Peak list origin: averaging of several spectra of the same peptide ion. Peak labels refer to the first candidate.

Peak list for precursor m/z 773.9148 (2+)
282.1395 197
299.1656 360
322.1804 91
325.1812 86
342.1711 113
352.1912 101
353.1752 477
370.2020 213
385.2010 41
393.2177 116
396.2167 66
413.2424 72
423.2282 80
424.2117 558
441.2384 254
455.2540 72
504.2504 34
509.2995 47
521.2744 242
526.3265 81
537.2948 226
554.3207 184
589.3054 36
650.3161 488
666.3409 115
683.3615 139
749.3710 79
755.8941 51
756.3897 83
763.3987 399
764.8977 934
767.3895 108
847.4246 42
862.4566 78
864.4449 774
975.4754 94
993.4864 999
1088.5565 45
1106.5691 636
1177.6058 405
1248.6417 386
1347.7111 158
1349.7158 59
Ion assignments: {"322.1804": "y2 +FR", "393.2177": "y3 +A", "521.2744": "y4 +Q", "650.3161": "y5 +E", "763.3987": "y6 +L", "864.4449": "y7 +T", "993.4864": "y8 +E", "1106.5691": "y9 +L", "1177.6058": "y10 +A", "589.3054": "y10 2+", "1248.6417": "y11 +A", "1347.7111": "y12 +V", "299.1656": "b3 +QAV", "370.2020": "b4 +A", "441.2384": "b5 +A", "554.3207": "b6 +L", "683.3615": "b7 +E", "504.2504": "y4-NH3", "847.4246": "y7-NH3", "975.4754": "y8-H2O", "1088.5565": "y9-H2O", "282.1395": "b3-NH3", "352.1912": "b4-H2O", "353.1752": "b4-NH3", "423.2282": "b5-H2O", "424.2117": "b5-NH3", "537.2948": "b6-NH3", "666.3409": "b7-NH3", "767.3895": "b8-NH3", "413.2424": "a5", "526.3265": "a6", "764.8977": "p-H2O 2+", "385.2010": "int(AALE)"}
Putative peptide: QAVAALETLEQAFR
Posterior probability: 99%
Mods: none; Monoisotopic mass: 1545.8151 Da; Bond coverage: 11 of 13; Order not shown by the fragments: Q1-A2, F13-R14

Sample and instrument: The sample material stems from Zea mays. The fragmentation method was CID.